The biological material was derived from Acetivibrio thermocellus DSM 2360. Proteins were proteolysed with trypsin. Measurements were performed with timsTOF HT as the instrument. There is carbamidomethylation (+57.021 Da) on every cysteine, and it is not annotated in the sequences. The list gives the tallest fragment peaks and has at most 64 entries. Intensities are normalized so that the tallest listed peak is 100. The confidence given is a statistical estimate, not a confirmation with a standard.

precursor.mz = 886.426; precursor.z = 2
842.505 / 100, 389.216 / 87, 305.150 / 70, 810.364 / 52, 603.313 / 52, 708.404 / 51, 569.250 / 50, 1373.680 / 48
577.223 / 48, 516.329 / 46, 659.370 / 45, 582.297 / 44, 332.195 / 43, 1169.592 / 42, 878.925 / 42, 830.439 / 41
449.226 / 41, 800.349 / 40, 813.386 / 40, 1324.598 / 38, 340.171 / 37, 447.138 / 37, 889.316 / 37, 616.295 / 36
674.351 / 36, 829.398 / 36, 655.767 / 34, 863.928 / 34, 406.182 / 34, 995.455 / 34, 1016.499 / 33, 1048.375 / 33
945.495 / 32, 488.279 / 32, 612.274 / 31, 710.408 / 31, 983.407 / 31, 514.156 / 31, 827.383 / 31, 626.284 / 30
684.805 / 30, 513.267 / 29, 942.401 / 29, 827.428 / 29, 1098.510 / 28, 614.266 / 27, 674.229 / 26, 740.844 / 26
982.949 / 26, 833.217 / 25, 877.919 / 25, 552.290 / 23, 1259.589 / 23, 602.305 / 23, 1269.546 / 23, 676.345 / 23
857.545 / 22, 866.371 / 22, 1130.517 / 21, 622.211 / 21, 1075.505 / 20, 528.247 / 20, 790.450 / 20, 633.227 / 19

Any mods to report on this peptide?
No, none.

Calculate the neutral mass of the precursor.
Neutral mass = 2 × (m/z − 1.00728) = 1770.837 Da.

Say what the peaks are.
332.195,y3 +NAK
389.216,y4 +G
488.279,y5 +V
674.351,y7 +GE
830.439,y9 +GV
1016.499,y11 +AD
1259.589,y13 +EN
829.398,y17^2
513.267,b5
827.383,b8 +ENA
942.401,b9 +D
1098.510,b11 +GV
810.364,b8-17
877.919,parent-17^2

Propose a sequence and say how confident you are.
NVGEIENADGVGEVGNAK, 0.99

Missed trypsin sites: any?
Zero missed sites.